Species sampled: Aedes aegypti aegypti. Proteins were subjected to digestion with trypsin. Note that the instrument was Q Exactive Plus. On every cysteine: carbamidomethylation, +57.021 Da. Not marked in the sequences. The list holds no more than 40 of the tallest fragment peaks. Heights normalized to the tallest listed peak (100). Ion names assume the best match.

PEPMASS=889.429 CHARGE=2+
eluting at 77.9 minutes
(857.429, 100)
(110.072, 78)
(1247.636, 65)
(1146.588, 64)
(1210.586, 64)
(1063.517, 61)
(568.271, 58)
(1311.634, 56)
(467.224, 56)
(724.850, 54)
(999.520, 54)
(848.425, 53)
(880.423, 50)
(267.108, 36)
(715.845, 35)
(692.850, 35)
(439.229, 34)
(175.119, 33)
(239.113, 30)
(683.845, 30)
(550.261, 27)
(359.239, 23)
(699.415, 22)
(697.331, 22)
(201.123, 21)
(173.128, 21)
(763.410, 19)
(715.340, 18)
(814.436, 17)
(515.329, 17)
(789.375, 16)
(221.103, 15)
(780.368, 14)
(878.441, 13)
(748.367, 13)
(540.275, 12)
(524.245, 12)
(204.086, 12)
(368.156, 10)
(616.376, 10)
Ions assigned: {"y1": 175.119, "y3": 359.239, "y5": 515.329, "y6": 616.376, "y7": 763.410, "y8": 878.441, "y10": 1063.517, "y11": 1210.586, "y12": 1311.634, "y13^2": 724.850, "y14^2": 789.375, "b2": 201.123, "b4": 467.224, "b5": 568.271, "b6": 715.340, "y7-CH4SO": 699.415, "y8-CH4SO": 814.436, "y10-CH4SO": 999.520, "y11-CH4SO": 1146.588, "y12-CH4SO": 1247.636, "y13-CH4SO^2": 692.850, "y13-H2O^2": 715.845, "y14-H2O^2": 780.368, "b5-H2O": 550.261, "b6-H2O": 697.331, "a2": 173.128, "a4": 439.229, "a5": 540.275, "prec-CH4SO^2": 857.429, "prec-H2O^2": 880.423, "internal HT-H2O": 221.103, "internal HT": 239.113, "internal EH": 267.108, "internal EHT": 368.156, "imm(H)": 110.072}
Candidate: SLEHTFGQDM[Oxidation]TGVALR
How sure: confident
Modified residues: oxidation on M10
Chemical formula: C75H120N22O26S
Matched intensity: 91%
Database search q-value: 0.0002
Measured neutral mass: 1776.843 Da